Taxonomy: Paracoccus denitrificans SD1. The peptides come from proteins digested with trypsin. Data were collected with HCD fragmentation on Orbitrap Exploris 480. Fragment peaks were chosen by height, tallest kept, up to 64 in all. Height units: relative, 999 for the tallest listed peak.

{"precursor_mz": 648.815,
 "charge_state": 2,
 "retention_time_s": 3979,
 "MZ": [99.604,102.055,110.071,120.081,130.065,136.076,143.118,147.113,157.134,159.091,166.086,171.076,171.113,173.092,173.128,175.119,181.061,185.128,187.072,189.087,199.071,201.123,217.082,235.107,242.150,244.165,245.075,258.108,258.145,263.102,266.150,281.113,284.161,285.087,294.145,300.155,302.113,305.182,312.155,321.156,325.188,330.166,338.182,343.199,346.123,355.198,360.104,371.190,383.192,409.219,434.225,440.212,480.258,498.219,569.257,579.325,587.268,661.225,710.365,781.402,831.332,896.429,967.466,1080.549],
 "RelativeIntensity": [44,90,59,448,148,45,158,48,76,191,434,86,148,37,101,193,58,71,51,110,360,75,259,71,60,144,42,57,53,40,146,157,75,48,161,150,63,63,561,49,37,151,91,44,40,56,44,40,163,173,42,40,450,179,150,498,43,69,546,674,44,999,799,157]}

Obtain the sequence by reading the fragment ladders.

Precursor record: m/z 648.815 | charge 2+ | neutral mass 1295.615 Da.

The y ions, taken from the C-terminus, build up from water plus a proton (19.018):
y1 175.119: +156.101 = R
y2 338.182: +163.063 = Y
y3 409.219: +71.037 = A
y4 480.258: +71.039 = A
y5 579.325: +99.067 = V
y6 710.365: +131.040 = M
y7 781.402: +71.037 = A
y8 896.429: +115.027 = D
y9 967.466: +71.037 = A
y10 1080.549: +113.083 = L/I
The gap from the last y ion to the whole peptide (MH+) is 216.07, which corresponds to a gap that may be C + L/I, or D + T, or E + S (this step gives no order)

b fragments, read from the N-terminus, starting with one proton (1.007):
b2 217.082: +216.075 = a gap that may be C + L/I, or D + T, or E + S (this step gives no order)
b3 330.166: +113.084 = L/I
b 587.268: +257.102 = a gap that may be A + W, or E + Q (this step gives no order)

From these steps alone: [216.075]LADAMVAAYR. Mass does not tell L from I, so L stands for either.

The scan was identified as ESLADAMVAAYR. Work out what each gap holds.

ES accounts for the 216.075 gap (calc. 216.075).
Calculated mass 1295.618 Da; observed 1295.615 Da.

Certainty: 0.99
Peak annotations: 102.055 -> a1, 136.076 -> imm Y, 143.118 -> int(VA-CO), 157.134 -> int(LA-CO), 171.113 -> int(VA), 173.128 -> int(SL-CO), 175.119 -> y1, 185.128 -> int(LA), 187.072 -> int(AD), 189.087 -> a2, 199.071 -> b2-H2O, 201.123 -> int(SL), 217.082 -> b2, 235.107 -> int(AY), 242.150 -> int(VAA), 258.108 -> int(ADA), 300.155 -> int(LAD), 312.155 -> b3-H2O, 321.156 -> y2-NH3, 330.166 -> b3, 338.182 -> y2, 371.190 -> int(LADA), 383.192 -> b4-H2O, 409.219 -> y3, 480.258 -> y4, 498.219 -> b5-H2O, 569.257 -> b6-H2O, 579.325 -> y5, 587.268 -> b6, 710.365 -> y6, 781.402 -> y7, 896.429 -> y8, 967.466 -> y9, 1080.549 -> y10